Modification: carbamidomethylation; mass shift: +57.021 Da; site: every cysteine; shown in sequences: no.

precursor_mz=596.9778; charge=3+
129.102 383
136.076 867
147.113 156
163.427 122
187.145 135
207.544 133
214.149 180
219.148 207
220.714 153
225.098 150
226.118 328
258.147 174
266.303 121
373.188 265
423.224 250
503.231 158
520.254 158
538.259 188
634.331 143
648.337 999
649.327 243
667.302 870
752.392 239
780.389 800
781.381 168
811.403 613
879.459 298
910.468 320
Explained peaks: 147.113 [y1 +K], 423.224 [y3 +FE], 648.337 [y5 +PQ], 811.403 [y6 +Y], 910.468 [y7 +V], 225.098 [b2 +HS], 538.259 [b5 +IAE], 667.302 [b6 +E], 780.389 [b7 +L], 879.459 [b8 +V], 129.102 [y1-18], 258.147 [y2-18], 520.254 [b5-18], 752.392 [a7], 226.118 [PQ internal], 373.188 [PQF internal], 136.076 [imm. Y]
Putative peptide: HSIAEELVVYPQFEK
Posterior probability: 99%
Calculated monoisotopic mass: 1787.9094 Da
Share of listed intensity explained: 80%
Bonds covered: 9 of 14
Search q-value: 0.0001
From protein: Hemerythrin-like domain-containing protein (ASPBRDRAFT_193947, A0A1L9UUQ0)
Protein positions: 45-59
Observed mass: 1787.912 Da
Residues whose order the peaks leave open: H1-S2, I3-E5, P11-Q12, F13-E14

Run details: Origin (species): Aspergillus brasiliensis CBS 101740. Experimental condition: strain: CBS 101740; material: conidia; treatment: pulsed light; dose: 1.24 J/cm2. Proteins were subjected to digestion with trypsin. Data were collected on Q Exactive HF.